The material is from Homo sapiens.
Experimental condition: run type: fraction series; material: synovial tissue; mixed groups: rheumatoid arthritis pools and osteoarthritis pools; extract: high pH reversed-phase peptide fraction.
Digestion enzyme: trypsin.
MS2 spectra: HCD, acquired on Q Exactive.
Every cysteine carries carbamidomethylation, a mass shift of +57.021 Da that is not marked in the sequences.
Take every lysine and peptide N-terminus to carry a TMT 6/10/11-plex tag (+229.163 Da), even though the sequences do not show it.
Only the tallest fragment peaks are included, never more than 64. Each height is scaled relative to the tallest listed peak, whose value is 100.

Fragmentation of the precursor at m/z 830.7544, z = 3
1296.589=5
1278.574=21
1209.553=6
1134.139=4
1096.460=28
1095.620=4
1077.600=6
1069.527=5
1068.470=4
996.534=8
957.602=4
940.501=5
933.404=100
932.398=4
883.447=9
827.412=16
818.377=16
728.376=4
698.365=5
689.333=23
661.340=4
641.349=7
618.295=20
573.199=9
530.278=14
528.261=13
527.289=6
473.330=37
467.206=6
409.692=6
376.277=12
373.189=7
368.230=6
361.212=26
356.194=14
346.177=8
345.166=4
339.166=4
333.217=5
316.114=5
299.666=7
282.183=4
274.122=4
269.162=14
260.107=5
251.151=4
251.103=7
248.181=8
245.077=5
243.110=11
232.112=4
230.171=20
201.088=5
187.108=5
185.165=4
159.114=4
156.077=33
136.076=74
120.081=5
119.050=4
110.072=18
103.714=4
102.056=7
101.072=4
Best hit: MPCAEDYLSVVLNQLCVLH, high, 99%
Mods: only the fixed ones; Formula: C106[13C]4H177N26[15N]O32S3; Calculated monoisotopic mass: 2489.2320 Da; Precursor error: +3.8 ppm; Bonds covered: 15 of 18; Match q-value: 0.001; Source protein: Albumin (ALB, P02768); Species: Homo sapiens
Ions assigned:
1296.589=5 b9
1278.574=21 b9-H2O
1209.553=6 b8
1134.139=4 ?
1096.460=28 b7
1095.620=4 ?
1077.600=6 ?
1069.527=5 ?
1068.470=4 a7
996.534=8 y8
957.602=4 ?
940.501=5 ?
933.404=100 b6
932.398=4 ?
883.447=9 y7
827.412=16 ?
818.377=16 b5
728.376=4 ?
698.365=5 ?
689.333=23 b4
661.340=4 a4
641.349=7 y5
618.295=20 b3
573.199=9 PCAED internal
530.278=14 ?
528.261=13 y4
527.289=6 ?
473.330=37 ?
467.206=6 ?
409.692=6 ?
376.277=12 ?
373.189=7 LCV internal
368.230=6 y3
361.212=26 b1
356.194=14 LNQ internal
346.177=8 ?
345.166=4 ?
339.166=4 ?
333.217=5 a1
316.114=5 AED internal
299.666=7 ?
282.183=4 ?
274.122=4 LC internal
269.162=14 y2
260.107=5 CV internal
251.151=4 y2-H2O
251.103=7 ?
248.181=8 ?
245.077=5 ED internal
243.110=11 NQ internal
232.112=4 CV-CO internal
230.171=20 tag ion
201.088=5 AE internal
187.108=5 SV internal
185.165=4 ?
159.114=4 SV-CO internal
156.077=33 y1
136.076=74 Imm-Y
120.081=5 ?
119.050=4 ?
110.072=18 Imm-H
103.714=4 ?
102.056=7 Imm-E
101.072=4 Imm-Q